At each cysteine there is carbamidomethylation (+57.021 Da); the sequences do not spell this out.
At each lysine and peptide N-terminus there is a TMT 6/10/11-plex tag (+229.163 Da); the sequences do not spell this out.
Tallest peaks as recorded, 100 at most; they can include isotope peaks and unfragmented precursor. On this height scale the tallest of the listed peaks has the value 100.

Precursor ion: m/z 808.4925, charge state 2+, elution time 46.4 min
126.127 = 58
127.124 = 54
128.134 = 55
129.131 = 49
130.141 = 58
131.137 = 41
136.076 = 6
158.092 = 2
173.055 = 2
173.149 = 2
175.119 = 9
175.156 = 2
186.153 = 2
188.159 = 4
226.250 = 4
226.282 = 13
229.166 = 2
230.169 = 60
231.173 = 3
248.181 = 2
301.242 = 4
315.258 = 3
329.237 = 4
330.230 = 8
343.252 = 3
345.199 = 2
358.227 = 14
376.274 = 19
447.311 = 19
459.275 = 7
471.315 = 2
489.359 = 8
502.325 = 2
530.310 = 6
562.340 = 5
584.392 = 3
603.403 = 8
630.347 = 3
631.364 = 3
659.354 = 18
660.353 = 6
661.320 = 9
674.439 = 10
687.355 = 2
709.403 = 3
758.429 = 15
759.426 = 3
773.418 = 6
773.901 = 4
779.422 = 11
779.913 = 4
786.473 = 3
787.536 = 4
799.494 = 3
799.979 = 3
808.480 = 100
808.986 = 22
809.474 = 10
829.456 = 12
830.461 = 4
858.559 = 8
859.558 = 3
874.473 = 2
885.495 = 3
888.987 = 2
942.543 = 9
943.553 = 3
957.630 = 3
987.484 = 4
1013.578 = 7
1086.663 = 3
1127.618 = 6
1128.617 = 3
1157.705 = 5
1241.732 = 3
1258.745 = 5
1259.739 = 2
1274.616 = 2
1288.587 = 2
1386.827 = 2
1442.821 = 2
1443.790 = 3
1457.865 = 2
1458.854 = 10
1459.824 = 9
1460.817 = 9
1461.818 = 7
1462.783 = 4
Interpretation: QTAEVALANLK
Certainty: almost certain
PTMs: only the fixed ones | Formula: C66[13C]8H128N16[15N]2O21 | Monoisotopic mass: 1614.9711 Da | Mass error: -0.4 ppm | Explained intensity: 63% | Cleavages seen: 10 of 10 | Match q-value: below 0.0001 | Stretches of unproven order: none
Identified fragments:
intact tag: 230.169
tag reporter: 126.127
tag reporter: 130.141
tag reporter: 128.134
tag reporter: 127.124
tag reporter: 129.131
tag reporter: 131.137
y1: 376.274
b4: 659.354
b5: 758.429
b1: 358.227
b6: 829.456
y4: 674.439
b7: 942.543
y3: 603.403
y6: 858.559
y2: 489.359
a1: 330.230
b2: 459.275
b8: 1013.578
b4 isotope: 660.353
b9: 1127.618
b3: 530.310
y9: 1157.705
y10: 1258.745
b6 isotope: 830.461
y7: 957.630
p-NH3++: 799.979
b5 isotope: 759.426
y8: 1086.663
intact tag isotope: 231.173
y10-NH3: 1241.732
p-H2O++: 799.494
b7 isotope: 943.553
y6 isotope: 859.558
b9 isotope: 1128.617
y10 isotope: 1259.739

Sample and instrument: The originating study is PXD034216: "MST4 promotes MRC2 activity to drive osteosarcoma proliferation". The sample was taken from Homo sapiens. The sample: strain: SaOS-2; material: osteosarcoma cells; tmt mix: MST4 overexpression and empty vector control, three replicates each. Cleavage enzyme: trypsin. Data were collected with HCD fragmentation on Orbitrap Fusion.